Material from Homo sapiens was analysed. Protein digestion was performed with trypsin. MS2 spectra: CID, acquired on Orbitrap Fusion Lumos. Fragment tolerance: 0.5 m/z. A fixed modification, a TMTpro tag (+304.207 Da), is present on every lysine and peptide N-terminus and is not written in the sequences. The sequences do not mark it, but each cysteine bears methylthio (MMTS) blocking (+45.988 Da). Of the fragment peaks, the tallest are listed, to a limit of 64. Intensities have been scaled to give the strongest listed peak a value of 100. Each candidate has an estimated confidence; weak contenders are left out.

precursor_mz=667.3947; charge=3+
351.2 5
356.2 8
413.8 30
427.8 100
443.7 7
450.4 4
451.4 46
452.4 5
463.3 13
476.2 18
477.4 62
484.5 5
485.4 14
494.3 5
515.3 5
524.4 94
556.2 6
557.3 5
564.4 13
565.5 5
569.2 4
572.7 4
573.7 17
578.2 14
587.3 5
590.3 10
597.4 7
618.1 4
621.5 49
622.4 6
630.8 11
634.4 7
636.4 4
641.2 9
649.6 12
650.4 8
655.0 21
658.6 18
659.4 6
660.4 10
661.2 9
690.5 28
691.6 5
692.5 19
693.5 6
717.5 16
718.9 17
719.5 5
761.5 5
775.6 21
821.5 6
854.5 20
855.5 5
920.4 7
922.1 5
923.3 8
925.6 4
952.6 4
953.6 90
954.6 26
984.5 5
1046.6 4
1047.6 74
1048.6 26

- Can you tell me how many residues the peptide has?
  13 amino acid residues.

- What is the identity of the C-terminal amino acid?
  Lysine, K.

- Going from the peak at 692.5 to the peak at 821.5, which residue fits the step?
  The interval measures 129.0 and matches glutamate (E), residue mass 129.0.

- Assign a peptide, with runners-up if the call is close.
  LLEGHVPEEAGLK
Conf.: 99%
Competing matches: none

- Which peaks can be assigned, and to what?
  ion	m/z
b(5)^2+	427.8
y(1)	451.4
y(1) iso1	452.4
y(6)^2+	476.2
b(6)^2+	477.4
y(7)^2+	524.4
y(2)	564.4
y(2) iso1	565.5
y(8)^2+	573.7
b(8)^2+	590.3
y(3)	621.5
y(3) iso1	622.4
b(9)^2+	655.0
b(3)	660.4
b(10)^2+	690.5
y(4)	692.5
y(4) iso1	693.5
b(4)	717.5
b(11)^2+	718.9
b(12)^2+	775.6
y(5)	821.5
b(5)	854.5
b(5) iso1	855.5
b(6)	953.6
b(6) iso1	954.6
y(7)	1047.6
y(7) iso1	1048.6

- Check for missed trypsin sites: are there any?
  No missed sites.

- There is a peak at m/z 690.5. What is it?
  At m/z 690.5: b(10)^2+, corresponding to the first 10 residues (LLEGHVPEEA), charge 2+.

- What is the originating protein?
  Protein AHNAK2 (AHNAK2, Q8IVF2), residues 3871 to 3883.